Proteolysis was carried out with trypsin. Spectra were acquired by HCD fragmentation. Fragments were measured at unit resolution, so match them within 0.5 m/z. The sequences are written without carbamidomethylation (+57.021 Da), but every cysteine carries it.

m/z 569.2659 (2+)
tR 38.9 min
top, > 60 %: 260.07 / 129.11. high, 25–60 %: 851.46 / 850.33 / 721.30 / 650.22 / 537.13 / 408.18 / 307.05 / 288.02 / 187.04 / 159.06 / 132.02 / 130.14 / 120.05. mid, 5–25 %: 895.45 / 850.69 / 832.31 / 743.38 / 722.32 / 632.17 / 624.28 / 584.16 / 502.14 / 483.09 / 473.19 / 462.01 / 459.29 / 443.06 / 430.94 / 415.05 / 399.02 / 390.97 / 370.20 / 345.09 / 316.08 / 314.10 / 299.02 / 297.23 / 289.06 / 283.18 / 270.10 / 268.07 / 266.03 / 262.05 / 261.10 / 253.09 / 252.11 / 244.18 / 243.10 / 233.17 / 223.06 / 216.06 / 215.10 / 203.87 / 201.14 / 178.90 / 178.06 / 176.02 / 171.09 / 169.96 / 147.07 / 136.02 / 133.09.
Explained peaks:
147.07 → y1
307.05 → y2
408.18 → y3
537.13 → y4
650.22 → y5
721.30 → y6
850.33 → y7
288.02 → b2
129.11 → y1-H2O
832.31 → y7-H2O
270.10 → b2-H2O
399.02 → b3-H2O
260.07 → a2
159.06 → imm W
722.32 → y6 13C
Call: TWEALETCK (99%)
Modifications: only the fixed ones
Calculated mass: 1136.5172 Da
Precursor mass error: +0.0 ppm
Backbone bonds with an ion: 7 of 8
Neutral mass: 1136.517 Da